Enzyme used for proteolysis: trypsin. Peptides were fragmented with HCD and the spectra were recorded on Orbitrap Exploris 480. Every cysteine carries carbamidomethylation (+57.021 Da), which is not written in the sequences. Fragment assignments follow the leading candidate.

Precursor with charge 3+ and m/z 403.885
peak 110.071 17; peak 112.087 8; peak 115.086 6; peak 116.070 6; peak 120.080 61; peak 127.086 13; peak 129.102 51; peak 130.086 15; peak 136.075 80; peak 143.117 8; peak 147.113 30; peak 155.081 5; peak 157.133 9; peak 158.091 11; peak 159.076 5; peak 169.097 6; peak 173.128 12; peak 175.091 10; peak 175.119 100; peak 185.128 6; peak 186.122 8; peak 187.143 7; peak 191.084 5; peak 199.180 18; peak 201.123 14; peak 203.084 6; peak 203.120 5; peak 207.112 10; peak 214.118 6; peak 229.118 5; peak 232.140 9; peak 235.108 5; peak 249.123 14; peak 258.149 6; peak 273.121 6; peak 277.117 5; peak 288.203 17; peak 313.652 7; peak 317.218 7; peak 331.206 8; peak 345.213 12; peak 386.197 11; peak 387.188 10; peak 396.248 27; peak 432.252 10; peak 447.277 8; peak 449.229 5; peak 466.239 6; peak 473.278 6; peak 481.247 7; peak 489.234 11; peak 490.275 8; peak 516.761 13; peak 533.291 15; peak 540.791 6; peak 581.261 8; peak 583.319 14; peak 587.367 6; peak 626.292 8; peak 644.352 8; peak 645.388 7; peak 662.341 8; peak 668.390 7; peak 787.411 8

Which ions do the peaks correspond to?
y1 +R = 175.119, y2 +G = 232.140, y5 +AGE = 489.234, y6 +H = 626.292, y6²⁺ = 313.652, y9²⁺ +GTL = 449.229, b2 +VN = 214.118, y1-NH3 = 158.091, a2 = 186.122, Imm-H = 110.071, Imm-R-NH3 = 112.087

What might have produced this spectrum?
VNVGTLHAGEGR
Probability correct: 0.98

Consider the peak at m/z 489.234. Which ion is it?
m/z 489.234 is identified as y5, representing the last 5 residues (AGEGR), charge 1+.

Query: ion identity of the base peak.
Peak at m/z 175.119, assigned y1: the last residue (R), charge 1+.

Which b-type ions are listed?
b2.